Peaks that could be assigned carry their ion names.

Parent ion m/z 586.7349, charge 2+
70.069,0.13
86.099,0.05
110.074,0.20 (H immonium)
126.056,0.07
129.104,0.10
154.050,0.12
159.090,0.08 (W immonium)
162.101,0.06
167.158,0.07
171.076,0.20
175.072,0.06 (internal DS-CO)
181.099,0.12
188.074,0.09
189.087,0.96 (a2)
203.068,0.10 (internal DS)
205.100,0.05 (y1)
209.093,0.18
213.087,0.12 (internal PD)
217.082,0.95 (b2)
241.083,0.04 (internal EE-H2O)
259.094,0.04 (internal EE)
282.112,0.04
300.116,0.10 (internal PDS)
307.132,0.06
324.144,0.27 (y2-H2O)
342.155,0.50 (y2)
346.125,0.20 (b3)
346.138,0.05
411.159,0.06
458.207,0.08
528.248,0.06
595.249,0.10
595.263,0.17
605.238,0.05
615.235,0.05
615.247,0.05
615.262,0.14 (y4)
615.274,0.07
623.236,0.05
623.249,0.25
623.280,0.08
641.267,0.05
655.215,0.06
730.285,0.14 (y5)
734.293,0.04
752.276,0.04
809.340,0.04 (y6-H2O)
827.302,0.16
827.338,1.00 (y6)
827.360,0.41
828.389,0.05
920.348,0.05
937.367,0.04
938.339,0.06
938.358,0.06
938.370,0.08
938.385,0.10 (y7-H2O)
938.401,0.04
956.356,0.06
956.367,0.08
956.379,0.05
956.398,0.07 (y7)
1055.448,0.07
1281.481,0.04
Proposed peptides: {"SEEPDSWHW": 0.99}
Modified residues: none; Calculated monoisotopic mass: 1171.4571 Da; Precursor error: -1.5 ppm; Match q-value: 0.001; Protein's organism: Homo sapiens; Observed mass: 1171.455 Da

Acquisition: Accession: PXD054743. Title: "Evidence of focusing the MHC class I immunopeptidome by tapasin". Organism of origin: Homo sapiens. Experimental condition: strain: LCL 721.220; material: B-lymphoblast cell line; genotype: HLA-B*44:02 with tapasin; extract: MHC class I immunoaffinity purified peptides, acid eluted; fraction: 2. No protease digestion was performed before the peptides were measured. Mass spectrometer used: TripleTOF 5600.